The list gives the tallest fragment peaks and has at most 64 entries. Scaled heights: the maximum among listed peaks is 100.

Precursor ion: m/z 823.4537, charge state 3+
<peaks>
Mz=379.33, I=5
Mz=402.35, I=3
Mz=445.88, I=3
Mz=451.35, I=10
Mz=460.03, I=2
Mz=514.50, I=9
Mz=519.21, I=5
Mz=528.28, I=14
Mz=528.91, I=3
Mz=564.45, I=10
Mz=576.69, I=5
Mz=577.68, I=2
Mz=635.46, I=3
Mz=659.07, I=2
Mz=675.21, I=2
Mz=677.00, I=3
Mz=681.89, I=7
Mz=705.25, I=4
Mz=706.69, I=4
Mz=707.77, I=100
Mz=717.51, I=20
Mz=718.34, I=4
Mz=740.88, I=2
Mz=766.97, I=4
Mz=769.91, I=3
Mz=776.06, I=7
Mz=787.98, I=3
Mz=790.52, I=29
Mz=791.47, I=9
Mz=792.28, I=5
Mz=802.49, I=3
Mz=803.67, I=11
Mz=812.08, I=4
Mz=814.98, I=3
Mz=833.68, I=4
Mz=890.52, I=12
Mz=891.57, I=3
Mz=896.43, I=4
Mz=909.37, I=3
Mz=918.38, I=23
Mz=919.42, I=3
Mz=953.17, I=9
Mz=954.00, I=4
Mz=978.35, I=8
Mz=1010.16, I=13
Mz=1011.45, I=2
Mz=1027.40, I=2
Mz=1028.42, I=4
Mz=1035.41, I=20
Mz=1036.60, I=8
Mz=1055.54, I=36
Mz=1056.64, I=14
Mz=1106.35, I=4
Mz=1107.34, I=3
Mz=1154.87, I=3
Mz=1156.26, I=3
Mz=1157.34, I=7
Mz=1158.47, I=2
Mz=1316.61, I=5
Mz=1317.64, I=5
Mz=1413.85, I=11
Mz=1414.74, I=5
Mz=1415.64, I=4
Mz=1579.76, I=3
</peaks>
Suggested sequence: [TMTpro]-ASLENVHPPIAPPPTEIPER
Posterior probability: 90%
Competing matches: n/a
Formula: C105[13C]7H179N27[15N]2O33; Share of listed intensity explained: 58%; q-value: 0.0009; Source protein: E3 ubiquitin-protein ligase Hakai (CBLL1, Q75N03); Position in protein: 200-219; Protein's organism: Homo sapiens; Observed mass: 2467.339 Da; Residues whose order the peaks leave open: A1-E4, N5-V6, P9-I10, P12-E16, I17-R20
Fragment matches:
mz,ion
707.77,y13 2+
1055.54,b7
918.38,b6
717.51,b11 2+
1035.41,y9
1056.64,b7 isotope
528.28,b7 2+
890.52,a6
1413.85,y13
514.50,y4
978.35,b16 2+
1036.60,y9 isotope
776.06,y14 2+
681.89,b10 2+
1414.74,y13 isotope
1316.61,y12
705.25,b4
919.42,b6 isotope
659.07,y12 2+

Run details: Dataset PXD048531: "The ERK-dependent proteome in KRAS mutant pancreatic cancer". organism=Homo sapiens. The study maps ERK-dependent protein and phosphosite changes in KRAS mutant pancreatic cancer cell lines treated with the selective ERK1/2 inhibitor SCH772984 or DMSO for 1 and 24 h. Each cell line forms one TMTpro 16-plex set (quadruplicates per condition and time), fractionated by high-pH reversed phase and analysed for global proteome and Fe-NTA/TiO2-enriched phosphoproteome. Peptides were produced with trypsin as the protease. The peptide ions were fragmented by CID; the mass spectrometer was Orbitrap Fusion Lumos. Fragment m/z values are accurate only to about 0.5.